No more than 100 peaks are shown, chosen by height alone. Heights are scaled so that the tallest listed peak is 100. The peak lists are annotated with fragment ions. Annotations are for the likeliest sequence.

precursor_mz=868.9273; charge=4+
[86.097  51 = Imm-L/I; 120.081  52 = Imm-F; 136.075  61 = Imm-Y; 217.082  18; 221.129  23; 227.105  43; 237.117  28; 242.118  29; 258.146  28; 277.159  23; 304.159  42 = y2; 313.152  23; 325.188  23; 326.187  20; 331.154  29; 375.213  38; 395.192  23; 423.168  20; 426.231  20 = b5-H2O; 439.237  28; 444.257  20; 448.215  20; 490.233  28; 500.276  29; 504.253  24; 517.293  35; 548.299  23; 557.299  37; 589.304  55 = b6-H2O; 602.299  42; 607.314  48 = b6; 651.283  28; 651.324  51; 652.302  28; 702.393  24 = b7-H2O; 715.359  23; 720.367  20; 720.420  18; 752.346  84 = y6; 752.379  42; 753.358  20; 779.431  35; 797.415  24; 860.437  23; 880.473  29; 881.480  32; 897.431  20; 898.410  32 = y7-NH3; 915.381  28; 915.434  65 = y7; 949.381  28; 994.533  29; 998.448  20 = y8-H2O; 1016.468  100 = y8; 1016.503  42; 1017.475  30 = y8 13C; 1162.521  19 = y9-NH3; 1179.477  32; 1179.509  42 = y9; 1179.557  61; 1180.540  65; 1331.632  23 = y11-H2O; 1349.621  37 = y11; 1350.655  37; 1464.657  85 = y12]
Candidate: IATSAYIPLNNYLVFNDVDGLYTYTFEAER (strong)
Elemental formula: C161H234N36O50 | Precursor error: -2.1 ppm | Share of listed intensity explained: 39% | Cleavages seen: 8 of 29 | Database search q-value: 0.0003 | From protein: NEDD8-activating enzyme E1 catalytic subunit (UBA3, Q8TBC4) | Organism: Homo sapiens | Measured neutral mass: 3471.680 Da | Residues the ladder does not order: I1-Y6, I7-V18, G20-L21, T25-A28, E29-R30

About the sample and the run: Taxonomy: Homo sapiens. The sample: material: induced pluripotent stem cells; strain: 32R1-P32. Digestion of the proteins employed trypsin. Spectrometer: TripleTOF 5600.